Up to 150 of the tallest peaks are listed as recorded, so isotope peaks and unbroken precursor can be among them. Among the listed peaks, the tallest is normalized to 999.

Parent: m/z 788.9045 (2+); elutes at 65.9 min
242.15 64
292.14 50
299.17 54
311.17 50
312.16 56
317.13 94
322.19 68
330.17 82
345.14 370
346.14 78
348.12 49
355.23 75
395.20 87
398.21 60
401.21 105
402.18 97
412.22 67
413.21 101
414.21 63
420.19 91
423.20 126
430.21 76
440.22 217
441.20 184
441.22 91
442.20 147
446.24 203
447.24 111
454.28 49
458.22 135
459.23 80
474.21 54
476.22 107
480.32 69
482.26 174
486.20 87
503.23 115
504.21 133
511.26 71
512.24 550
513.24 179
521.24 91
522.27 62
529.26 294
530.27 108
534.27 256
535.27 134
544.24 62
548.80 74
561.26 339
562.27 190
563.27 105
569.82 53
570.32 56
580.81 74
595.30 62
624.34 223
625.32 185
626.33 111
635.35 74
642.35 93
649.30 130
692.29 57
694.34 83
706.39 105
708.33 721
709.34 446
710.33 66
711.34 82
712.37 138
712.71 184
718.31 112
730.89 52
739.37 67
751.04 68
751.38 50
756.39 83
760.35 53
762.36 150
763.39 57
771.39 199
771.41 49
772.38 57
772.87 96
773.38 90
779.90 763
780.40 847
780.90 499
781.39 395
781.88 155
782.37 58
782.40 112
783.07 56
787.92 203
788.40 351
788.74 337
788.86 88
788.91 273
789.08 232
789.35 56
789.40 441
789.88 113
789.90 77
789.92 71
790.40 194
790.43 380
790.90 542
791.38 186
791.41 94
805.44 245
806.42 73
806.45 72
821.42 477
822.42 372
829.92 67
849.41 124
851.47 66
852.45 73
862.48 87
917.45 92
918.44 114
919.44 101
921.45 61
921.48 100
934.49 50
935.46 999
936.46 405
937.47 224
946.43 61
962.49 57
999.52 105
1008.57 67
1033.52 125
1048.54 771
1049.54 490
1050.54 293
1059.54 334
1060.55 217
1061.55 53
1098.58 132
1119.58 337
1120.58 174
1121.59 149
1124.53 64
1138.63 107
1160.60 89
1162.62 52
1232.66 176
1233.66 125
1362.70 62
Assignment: QSELALNIFDNGAK[Carbamidomethyl]
Estimated confidence: 70%
Observed mass: 1575.794 Da
Ions assigned:
int. ALN: 299.17
int. SEL-18: 312.16
int. SEL: 330.17
b3: 345.14
b3 M+1: 346.14
int. SELA: 401.21
b4-18: 440.22
b4-17: 441.20
b4-18 M+1: 441.22
y4: 446.24
y4 M+1: 447.24
b4: 458.22
b4 M+1: 459.23
b5-18: 511.26
b5-17: 512.24
b5-17 M+1: 513.24
b5: 529.26
y5-17: 544.24
y5: 561.26
y5 M+1: 562.27
y5 M+2: 563.27
b6-18: 624.34
b6-17: 625.32
b6-17 M+1: 626.33
b6: 642.35
y6: 708.33
y6 M+1: 709.34
b7-17: 739.37
b7: 756.39
p-18(2+): 779.90
p-17(2+): 780.40
p-17(2+) M+1: 780.90
y7: 821.42
y7 M+1: 822.42
b8-18: 851.47
b8-17: 852.45
y8-18: 917.45
y8-17: 918.44
y8-17 M+1: 919.44
y8: 935.46
y8 M+1: 936.46
b9-17: 999.52
y9: 1048.54
y9 M+1: 1049.54
y9 M+2: 1050.54
y10: 1119.58
y10 M+1: 1120.58
y10 M+2: 1121.59
y11: 1232.66
y11 M+1: 1233.66

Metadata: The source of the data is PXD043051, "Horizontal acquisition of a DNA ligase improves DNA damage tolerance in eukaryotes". The specimen is from Adineta vaga. Experimental condition: material: whole animal soluble protein extract. Protein digestion was performed with trypsin. Data acquired on timsTOF Pro.